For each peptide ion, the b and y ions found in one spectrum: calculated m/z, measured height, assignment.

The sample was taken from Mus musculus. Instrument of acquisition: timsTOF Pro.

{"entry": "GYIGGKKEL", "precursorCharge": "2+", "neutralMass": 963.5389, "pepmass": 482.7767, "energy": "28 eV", "MZ": [334.1761,389.2395,391.1976,517.3344,574.3559,576.3140,631.3774,704.4090,744.4614,833.4516,907.5247], "intensity": [5,13,4,13,14,3,100,8,45,9,5], "annotation": ["b3","y3","b4","y4","y5","b6","y6","b7","y7","b8","y8"]}

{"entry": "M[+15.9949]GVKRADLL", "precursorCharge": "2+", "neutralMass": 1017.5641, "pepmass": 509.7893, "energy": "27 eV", "MZ": [431.2500,587.3511,588.3286,715.4461,774.3927,814.5145,871.5359,887.4767], "intensity": [100,74,54,83,29,77,67,39], "annotation": ["y4","y5","b5","y6","b7","y7","y8","b8"]}

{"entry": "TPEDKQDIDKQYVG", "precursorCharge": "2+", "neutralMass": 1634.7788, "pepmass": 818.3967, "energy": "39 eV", "MZ": [328.1503,338.1711,443.1772,466.2296,571.2722,594.3246,699.3308,709.3516,814.3577,822.4356,927.4418,937.4625,1042.4688,1065.5211], "intensity": [36,59,19,48,42,100,33,48,60,63,19,24,18,37], "annotation": ["b3","y3","b4","y4","b5","y5","b6","y6","b7","y7","b8","y8","b9","y9"]}

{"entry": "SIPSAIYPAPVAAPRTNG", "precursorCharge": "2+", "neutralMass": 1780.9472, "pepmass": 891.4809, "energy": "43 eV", "MZ": [544.2838,569.3293,615.3209,686.3580,732.3926,882.4792,953.5163,1050.5691], "intensity": [100,56,59,42,26,28,44,11], "annotation": ["y5","b6","y6","y7","b7","y9","y10","y11"]}

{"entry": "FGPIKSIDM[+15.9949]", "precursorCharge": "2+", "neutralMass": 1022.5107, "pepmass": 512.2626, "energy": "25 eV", "MZ": [302.1499,415.2340,481.1963,543.3289,609.2913,630.3610,722.3753,743.4450,819.4280,858.4720,876.4495], "intensity": [38,35,37,48,87,29,74,48,100,39,79], "annotation": ["b3","b4","y4","b5","y5","b6","y6","b7","y7","b8","y8"]}

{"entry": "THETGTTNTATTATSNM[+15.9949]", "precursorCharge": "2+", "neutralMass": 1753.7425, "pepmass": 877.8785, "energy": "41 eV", "MZ": [367.1282,368.1565,468.1759,469.2041,526.2256,539.2130,627.2733,640.2607,728.3210,741.3083,812.3455,842.3639,913.3931,943.4116,1014.4487,1027.4360], "intensity": [50,14,100,16,24,69,46,50,55,59,32,32,41,49,35,7], "annotation": ["y3","b3","y4","b4","b5","y5","b6","y6","b7","y7","y8","b8","y9","b9","b10","y10"]}

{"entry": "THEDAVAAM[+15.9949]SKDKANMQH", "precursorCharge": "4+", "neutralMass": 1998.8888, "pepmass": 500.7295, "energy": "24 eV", "MZ": [368.1565,483.1834,529.7560,554.2205,603.2737,638.7923,653.2889,674.3109,724.3260,795.3632], "intensity": [52,30,54,61,65,45,56,100,58,56], "annotation": ["b3","b4","y9^2","b5","y10^2","y11^2","b6","y12^2","b7","b8"]}

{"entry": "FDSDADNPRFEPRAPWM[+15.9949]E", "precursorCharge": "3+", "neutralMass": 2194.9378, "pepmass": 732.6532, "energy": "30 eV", "MZ": [465.1616,481.1751,536.1987,647.7704,805.3661,830.8805,866.3990,967.4285,1024.9420,1024.9496,1031.4615], "intensity": [46,56,55,68,9,77,50,86,100,95,40], "annotation": ["b4","y3","b5","b11^2","y6","y13^2","y14^2","y16^2","y17^2","b17^2","y8"]}

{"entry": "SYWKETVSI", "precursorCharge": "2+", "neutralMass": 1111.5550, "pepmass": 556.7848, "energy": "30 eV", "MZ": [437.1819,548.2926,565.2769,676.3876,694.3195,795.3672,862.4669,894.4356,981.4677], "intensity": [39,33,16,100,16,37,54,39,59], "annotation": ["b3","y5","b4","y6","b5","b6","y7","b7","b8"]}

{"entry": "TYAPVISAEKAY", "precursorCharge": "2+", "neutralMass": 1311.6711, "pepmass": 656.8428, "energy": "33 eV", "MZ": [336.1554,381.2133,433.2082,510.2558,532.2766,581.2930,645.3607,668.3250,732.3926,781.4091,803.4298,880.4775,932.4724,977.5302,1048.5674], "intensity": [100,86,53,70,44,53,77,92,79,83,30,55,58,87,41], "annotation": ["b3","y3","b4","y4","b5","y5","b6","y6","b7","y7","b8","y8","b9","y9","y10"]}